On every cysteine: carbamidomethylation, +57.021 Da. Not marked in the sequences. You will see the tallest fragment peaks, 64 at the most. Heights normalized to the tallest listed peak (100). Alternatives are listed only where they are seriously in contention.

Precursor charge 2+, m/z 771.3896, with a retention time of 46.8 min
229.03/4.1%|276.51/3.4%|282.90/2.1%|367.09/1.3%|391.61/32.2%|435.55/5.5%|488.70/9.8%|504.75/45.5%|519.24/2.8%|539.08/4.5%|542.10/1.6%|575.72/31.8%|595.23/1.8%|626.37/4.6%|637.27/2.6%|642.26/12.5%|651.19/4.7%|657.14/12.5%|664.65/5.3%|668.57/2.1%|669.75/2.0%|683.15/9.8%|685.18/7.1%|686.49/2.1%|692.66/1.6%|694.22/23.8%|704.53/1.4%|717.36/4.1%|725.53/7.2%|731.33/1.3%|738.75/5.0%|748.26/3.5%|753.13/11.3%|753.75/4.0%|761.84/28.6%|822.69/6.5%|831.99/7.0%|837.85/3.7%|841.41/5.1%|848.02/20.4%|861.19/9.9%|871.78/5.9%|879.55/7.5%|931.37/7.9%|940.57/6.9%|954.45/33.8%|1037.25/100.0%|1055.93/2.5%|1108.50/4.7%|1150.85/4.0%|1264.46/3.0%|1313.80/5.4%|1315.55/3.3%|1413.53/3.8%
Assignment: DLYIPVFGPDSYR
Confidence: secure
Alternatives: none in contention
Chemical formula: C73H104N16O21 | Calculated monoisotopic mass: 1540.7562 Da | Precursor mass error: +5.5 ppm | Intensity explained: 37% | Bonds covered: 7 of 12 | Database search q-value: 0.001 | From protein: Oligopeptide transport system substrate-binding protein (C8U37_11057, A0A2T5IJY6) | Location: 539-551 | Taxon: Trichococcus patagoniensis | Neutral mass: 1540.765 Da | Residues whose order the peaks leave open: D1-L2, P9-R13
Assigned peaks: b2 at 229.03; y9++ at 519.24; y10++ at 575.72; y5 at 637.27; y11++ at 657.14; b6-H2O at 683.15; y6 at 694.22; y7 at 841.41; y8 at 940.57; y9 at 1037.25

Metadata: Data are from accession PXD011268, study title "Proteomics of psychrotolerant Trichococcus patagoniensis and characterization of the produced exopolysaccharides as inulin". Source organism: Trichococcus patagoniensis. Sample conditions: strain: DSM 18806T; material: cells; treatment: growth at 0 °C; extract: French press lysate, in-gel tryptic digest; fraction: gel slice b. The proteins had been digested by trypsin. Instrument used: LTQ Orbitrap. Fragmentation used: CID. Fragment masses are of low resolution, good to about 0.5 m/z.